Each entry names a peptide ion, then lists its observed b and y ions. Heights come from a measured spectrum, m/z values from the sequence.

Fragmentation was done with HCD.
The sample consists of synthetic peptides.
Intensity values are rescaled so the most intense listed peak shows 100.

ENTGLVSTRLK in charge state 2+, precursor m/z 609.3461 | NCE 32
pic 1071.579 / 4 "b10"
pic 974.599 / 29 "y9"
pic 958.495 / 3 "b9"
pic 873.552 / 47 "y8"
pic 816.530 / 22 "y7"
pic 703.446 / 96 "y6"
pic 614.314 / 2 "b6"
pic 604.378 / 100 "y5"
pic 544.825 / 9 "y10^2"
pic 517.346 / 14 "y4"
pic 515.246 / 7 "b5"
pic 487.803 / 20 "y9^2"
pic 437.279 / 7 "y8^2"
pic 416.298 / 5 "y3"
pic 408.769 / 4 "y7^2"
pic 402.162 / 8 "b4"
pic 352.227 / 3 "y6^2"
pic 345.140 / 6 "b3"
pic 260.197 / 4 "y2"
pic 244.093 / 20 "b2"
pic 147.113 / 8 "y1"

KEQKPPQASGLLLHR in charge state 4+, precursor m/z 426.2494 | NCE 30
pic 1164.637 / 1 "b11"
pic 1051.553 / 1 "b10"
pic 994.579 / 2 "y9"
pic 907.500 / 2 "b8"
pic 866.521 / 5 "y8"
pic 836.462 / 1 "b7"
pic 795.484 / 5 "y7"
pic 764.436 / 2 "b14^2"
pic 708.452 / 5 "y6"
pic 695.906 / 1 "b13^2"
pic 658.893 / 3 "y12^2"
pic 639.364 / 10 "b12^2"
pic 594.846 / 20 "y11^2"
pic 582.822 / 41 "b11^2"
pic 546.320 / 9 "y10^2"
pic 538.346 / 31 "y4"
pic 526.280 / 30 "b10^2"
pic 525.298 / 1 "y14^3"
pic 514.298 / 8 "b4"
pic 454.253 / 2 "b8^2"
pic 433.764 / 3 "y8^2"
pic 425.262 / 100 "y3"
pic 418.735 / 2 "b7^2"
pic 398.245 / 4 "y7^2"
pic 396.900 / 4 "y11^3"
pic 386.203 / 5 "b3"
pic 354.729 / 1 "y6^2"
pic 326.219 / 2 "y5^2"
pic 312.178 / 69 "y2"
pic 306.179 / 2 "b5^2"
pic 269.677 / 15 "y4^2"
pic 258.145 / 3 "b2"
pic 213.135 / 19 "y3^2"
pic 175.119 / 23 "y1"
pic 156.593 / 11 "y2^2"

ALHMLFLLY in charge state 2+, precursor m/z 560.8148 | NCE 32
pic 939.548 / 10 "b8"
pic 826.464 / 81 "b7"
pic 713.380 / 100 "b6"
pic 566.312 / 40 "b5"
pic 453.228 / 23 "b4"
pic 357.194 / 3 "b6^2"
pic 322.187 / 20 "b3"
pic 295.165 / 36 "y2"
pic 182.081 / 73 "y1"

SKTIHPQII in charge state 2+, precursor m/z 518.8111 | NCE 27
pic 905.520 / 21 "b8"
pic 821.488 / 99 "y7"
pic 792.436 / 51 "b7"
pic 720.440 / 11 "y6"
pic 664.378 / 5 "b6"
pic 607.356 / 22 "y5"
pic 567.325 / 100 "b5"
pic 475.295 / 7 "y8^2"
pic 470.297 / 96 "y4"
pic 453.264 / 90 "b8^2"
pic 430.266 / 15 "b4"
pic 396.722 / 81 "b7^2"
pic 373.245 / 4 "y3"
pic 332.692 / 2 "b6^2"
pic 317.182 / 10 "b3"
pic 245.186 / 23 "y2"
pic 216.134 / 47 "b2"
pic 132.102 / 17 "y1"

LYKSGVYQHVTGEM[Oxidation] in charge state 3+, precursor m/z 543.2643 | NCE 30
pic 1076.552 / 2 "b9"
pic 980.414 / 2 "y8"
pic 939.493 / 8 "b8"
pic 811.435 / 4 "b7"
pic 731.870 / 40 "b13^2"
pic 689.292 / 2 "y6"
pic 676.319 / 7 "y12^2"
pic 667.349 / 28 "b12^2"
pic 648.372 / 10 "b6"
pic 638.838 / 11 "b11^2"
pic 588.314 / 15 "b10^2"
pic 549.303 / 3 "b5"
pic 538.780 / 25 "b9^2"
pic 492.282 / 10 "b4"
pic 470.250 / 2 "b8^2"
pic 453.165 / 4 "y4"
pic 405.250 / 3 "b3"
pic 352.117 / 5 "y3"
pic 324.689 / 1 "b6^2"
pic 295.096 / 4 "y2"
pic 277.155 / 16 "b2"
pic 166.053 / 100 "y1"